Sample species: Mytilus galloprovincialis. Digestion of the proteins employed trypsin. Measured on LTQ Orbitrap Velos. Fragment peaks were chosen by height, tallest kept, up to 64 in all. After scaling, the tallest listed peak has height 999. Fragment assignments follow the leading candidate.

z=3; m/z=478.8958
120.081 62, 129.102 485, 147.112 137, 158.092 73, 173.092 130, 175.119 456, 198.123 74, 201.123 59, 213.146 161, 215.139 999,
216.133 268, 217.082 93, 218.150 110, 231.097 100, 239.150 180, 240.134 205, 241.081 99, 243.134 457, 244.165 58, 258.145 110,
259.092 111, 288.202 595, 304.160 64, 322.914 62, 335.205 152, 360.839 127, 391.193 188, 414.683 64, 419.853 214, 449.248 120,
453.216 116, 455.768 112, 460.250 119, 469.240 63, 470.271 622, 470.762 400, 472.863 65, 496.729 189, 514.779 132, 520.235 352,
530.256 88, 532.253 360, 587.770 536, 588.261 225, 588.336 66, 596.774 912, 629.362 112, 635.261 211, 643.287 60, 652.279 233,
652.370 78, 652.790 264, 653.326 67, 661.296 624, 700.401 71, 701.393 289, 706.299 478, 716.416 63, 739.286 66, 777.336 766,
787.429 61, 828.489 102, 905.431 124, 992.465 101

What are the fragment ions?
215.139 = a2; 596.774 = y11^2; 777.336 = y7; 661.296 = y12^2; 587.770 = y11-18^2; 706.299 = y6; 243.134 = b2; 175.119 = y1; 532.253 = y10^2; 520.235 = y4; 216.133 = SK internal; 588.261 = y11-17^2; 635.261 = y5; 391.193 = y3; 905.431 = y8; 453.216 = y8^2; 259.092 = EE internal; 992.465 = y9; 231.097 = EE-28 internal; 241.081 = EE-18 internal; 217.082 = ES internal; 198.123 = SK-18 internal; 158.092 = y1-17; 304.160 = y2

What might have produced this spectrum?
LEEASKAADESER, very high, 99%

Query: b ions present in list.
b2.